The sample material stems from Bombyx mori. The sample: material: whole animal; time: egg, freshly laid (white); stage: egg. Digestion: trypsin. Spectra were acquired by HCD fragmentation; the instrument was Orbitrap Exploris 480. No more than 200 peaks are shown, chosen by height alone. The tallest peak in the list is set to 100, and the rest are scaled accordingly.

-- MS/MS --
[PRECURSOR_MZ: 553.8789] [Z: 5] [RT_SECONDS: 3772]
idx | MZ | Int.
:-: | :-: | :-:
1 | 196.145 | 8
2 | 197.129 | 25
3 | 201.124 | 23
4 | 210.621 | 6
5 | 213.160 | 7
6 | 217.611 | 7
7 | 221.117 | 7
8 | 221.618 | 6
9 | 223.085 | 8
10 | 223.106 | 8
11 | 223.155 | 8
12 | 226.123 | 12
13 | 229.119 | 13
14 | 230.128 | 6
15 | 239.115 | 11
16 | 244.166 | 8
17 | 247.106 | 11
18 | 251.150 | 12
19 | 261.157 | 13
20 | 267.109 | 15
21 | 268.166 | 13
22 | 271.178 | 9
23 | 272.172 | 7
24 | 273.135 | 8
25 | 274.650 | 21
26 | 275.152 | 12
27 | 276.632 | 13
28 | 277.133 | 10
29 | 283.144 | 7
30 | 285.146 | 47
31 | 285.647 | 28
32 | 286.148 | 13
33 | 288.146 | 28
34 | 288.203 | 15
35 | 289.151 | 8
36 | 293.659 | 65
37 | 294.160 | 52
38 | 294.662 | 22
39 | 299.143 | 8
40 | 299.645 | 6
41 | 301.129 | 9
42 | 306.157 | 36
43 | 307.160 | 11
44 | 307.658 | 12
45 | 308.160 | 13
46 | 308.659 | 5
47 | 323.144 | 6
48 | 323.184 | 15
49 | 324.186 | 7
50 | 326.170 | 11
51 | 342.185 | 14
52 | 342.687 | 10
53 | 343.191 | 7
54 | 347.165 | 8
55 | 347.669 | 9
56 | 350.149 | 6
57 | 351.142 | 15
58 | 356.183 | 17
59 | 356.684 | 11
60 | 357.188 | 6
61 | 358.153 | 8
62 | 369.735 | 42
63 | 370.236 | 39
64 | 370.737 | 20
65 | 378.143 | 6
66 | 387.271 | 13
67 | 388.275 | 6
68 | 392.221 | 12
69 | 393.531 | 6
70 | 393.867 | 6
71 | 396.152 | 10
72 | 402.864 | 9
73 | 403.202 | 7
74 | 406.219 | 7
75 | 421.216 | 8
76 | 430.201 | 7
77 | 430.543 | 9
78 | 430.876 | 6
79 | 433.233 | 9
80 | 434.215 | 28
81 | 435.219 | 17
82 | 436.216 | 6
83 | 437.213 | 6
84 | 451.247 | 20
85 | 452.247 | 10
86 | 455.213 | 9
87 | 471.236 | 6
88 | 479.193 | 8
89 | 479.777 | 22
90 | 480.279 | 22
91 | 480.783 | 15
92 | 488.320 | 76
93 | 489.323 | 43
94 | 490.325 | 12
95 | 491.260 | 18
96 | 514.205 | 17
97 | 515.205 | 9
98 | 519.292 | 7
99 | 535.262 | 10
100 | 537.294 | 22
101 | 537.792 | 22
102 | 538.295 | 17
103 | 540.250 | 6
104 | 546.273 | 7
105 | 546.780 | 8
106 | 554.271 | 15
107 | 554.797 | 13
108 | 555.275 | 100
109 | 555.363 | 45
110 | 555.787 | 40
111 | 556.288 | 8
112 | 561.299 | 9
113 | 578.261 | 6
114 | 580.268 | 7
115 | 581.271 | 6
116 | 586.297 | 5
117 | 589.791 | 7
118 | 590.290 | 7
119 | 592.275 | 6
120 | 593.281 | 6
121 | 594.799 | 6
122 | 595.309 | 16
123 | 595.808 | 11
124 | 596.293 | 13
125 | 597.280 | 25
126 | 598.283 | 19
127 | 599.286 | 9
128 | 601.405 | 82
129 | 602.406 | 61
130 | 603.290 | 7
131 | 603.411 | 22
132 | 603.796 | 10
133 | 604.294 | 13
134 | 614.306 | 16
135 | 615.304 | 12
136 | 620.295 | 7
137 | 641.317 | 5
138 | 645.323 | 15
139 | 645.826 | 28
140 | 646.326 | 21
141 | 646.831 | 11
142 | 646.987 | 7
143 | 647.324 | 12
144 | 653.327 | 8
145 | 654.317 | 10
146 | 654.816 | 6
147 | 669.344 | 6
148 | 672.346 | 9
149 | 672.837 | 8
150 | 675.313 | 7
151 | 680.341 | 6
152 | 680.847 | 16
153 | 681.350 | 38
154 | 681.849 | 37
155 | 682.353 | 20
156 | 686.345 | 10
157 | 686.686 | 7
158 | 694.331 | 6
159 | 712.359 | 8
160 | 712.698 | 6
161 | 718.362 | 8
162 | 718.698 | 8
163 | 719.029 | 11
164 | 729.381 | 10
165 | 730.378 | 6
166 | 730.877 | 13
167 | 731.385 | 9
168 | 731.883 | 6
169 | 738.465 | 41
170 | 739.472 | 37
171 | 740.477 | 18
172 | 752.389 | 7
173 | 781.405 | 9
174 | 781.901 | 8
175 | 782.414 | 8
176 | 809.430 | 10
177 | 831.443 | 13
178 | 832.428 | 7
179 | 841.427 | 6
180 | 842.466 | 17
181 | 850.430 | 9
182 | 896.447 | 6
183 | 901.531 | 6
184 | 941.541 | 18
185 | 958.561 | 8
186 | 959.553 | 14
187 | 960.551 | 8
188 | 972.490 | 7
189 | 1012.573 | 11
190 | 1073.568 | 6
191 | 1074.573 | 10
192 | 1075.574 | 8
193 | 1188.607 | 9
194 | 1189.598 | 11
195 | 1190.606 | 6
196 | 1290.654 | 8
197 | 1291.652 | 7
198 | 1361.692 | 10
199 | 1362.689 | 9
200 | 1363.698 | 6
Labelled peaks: 288.20 y2, 387.27 y3, 488.32 y4, 601.41 y5, 738.47 y6, 369.74 y6++, 901.53 y7, 958.56 y8, 479.78 y8++, 1073.57 y9, 537.29 y9++, 1188.61 y10, 594.80 y10++, 645.32 y11++, 680.85 y12++, 323.18 b2, 451.25 b3, 226.12 b3++, 614.31 b4, 307.66 b4++, 356.18 b5++, 603.29 b9++, 436.22 b10+++, 271.18 y2-NH3, 586.30 y10-NH3++, 306.16 b2-NH3, 433.23 b3-H2O, 434.22 b3-NH3, 217.61 b3-NH3++, 596.29 b4-H2O, 597.28 b4-NH3, 299.14 b4-NH3++, 694.33 b5-NH3, 347.67 b5-NH3++, 308.16 internal-PVE-H2O, 326.17 internal-PVE, 358.15 internal-GYH, 378.14 internal-EEH-H2O, 396.15 internal-EEH, 455.21 internal-PVEE, 471.24 internal-GYHL, 592.28 internal-PVEEH, 299.65 b4-NH3++ isotope, 307.16 b2-NH3 isotope, 324.19 b2 isotope, 356.68 b5++ isotope, 357.19 b5++ 2nd isotope, 370.24 y6++ isotope, 370.74 y6++ 2nd isotope, 388.28 y3 isotope, 435.22 b3-NH3 isotope, 452.25 b3 isotope, 480.28 y8++ isotope, 480.78 y8++ 2nd isotope, 489.32 y4 isotope, 490.33 y4 2nd isotope, 537.79 y9++ isotope, 538.30 y9++ 2nd isotope, 598.28 b4-NH3 isotope, 599.29 b4-NH3 2nd isotope, 602.41 y5 isotope, 603.41 y5 2nd isotope, 615.30 b4 isotope, 739.47 y6 isotope, 740.48 y6 2nd isotope
Leading candidate: [Carbamidomethyl]-KHQYPVEEHTVATDDGYHLTVLR 0.40 or K[Carbamidomethyl]HQYPVEEHTVATDDGYHLTVLR 0.20 or KH[Carbamidomethyl]QYPVEEHTVATDDGYHLTVLR 0.15
The peaks do not settle the modification site.